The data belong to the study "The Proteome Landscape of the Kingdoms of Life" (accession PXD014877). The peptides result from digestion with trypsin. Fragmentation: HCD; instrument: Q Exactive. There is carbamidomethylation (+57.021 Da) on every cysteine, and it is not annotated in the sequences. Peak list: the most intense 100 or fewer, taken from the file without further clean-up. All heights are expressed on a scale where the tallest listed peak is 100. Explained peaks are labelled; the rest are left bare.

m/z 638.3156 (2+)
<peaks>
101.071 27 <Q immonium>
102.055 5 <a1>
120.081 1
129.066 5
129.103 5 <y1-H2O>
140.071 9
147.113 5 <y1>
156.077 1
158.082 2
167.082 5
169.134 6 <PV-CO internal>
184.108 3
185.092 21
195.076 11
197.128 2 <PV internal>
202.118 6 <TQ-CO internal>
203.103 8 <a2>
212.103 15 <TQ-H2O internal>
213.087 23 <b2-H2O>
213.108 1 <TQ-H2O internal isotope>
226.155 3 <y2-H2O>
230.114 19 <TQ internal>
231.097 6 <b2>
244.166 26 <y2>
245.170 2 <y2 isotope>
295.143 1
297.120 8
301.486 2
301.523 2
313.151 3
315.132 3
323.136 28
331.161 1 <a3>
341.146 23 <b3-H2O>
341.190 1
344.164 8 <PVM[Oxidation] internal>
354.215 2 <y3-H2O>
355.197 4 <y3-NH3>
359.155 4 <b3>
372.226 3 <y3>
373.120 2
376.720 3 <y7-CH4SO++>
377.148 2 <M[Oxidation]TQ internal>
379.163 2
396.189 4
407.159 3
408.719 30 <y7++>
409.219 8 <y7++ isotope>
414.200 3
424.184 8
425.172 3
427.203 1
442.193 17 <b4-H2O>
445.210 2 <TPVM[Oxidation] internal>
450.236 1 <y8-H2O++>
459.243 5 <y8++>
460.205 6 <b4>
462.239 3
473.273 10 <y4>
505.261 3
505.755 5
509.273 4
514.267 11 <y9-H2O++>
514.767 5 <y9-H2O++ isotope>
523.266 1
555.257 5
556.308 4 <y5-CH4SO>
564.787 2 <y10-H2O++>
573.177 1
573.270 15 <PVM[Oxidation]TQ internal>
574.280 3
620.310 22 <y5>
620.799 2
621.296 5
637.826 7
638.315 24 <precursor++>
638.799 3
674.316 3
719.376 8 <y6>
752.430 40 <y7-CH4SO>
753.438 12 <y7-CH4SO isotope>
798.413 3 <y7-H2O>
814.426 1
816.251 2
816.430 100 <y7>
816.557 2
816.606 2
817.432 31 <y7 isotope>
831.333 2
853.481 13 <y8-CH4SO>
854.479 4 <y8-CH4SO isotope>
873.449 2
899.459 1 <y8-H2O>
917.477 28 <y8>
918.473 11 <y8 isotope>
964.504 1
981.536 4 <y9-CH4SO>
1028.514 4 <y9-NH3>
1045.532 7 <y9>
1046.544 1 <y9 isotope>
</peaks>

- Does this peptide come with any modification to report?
  Yes, it bears oxidation on M7.

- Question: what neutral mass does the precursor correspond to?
  A neutral mass of 1274.617 Da follows from (m/z − 1.00728) × 2.

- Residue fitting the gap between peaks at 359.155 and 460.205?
  The distance between the peaks is 101.050, which fits the residue mass of threonine (T), 101.048.

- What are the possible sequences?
  ETQTPVM[Oxidation]TQPK [high, 99%]

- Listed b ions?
  b2, b3 and b4.

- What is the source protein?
  Cytoplasmic dynein 1 intermediate chain 2 (DYNC1I2, A0A8V0ZRT5, Gallus gallus), residues 170 to 180 (not unique: other genes encoding it, 1).

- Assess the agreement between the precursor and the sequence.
  The m/z calculates to 638.3161, so the error is -0.8 ppm.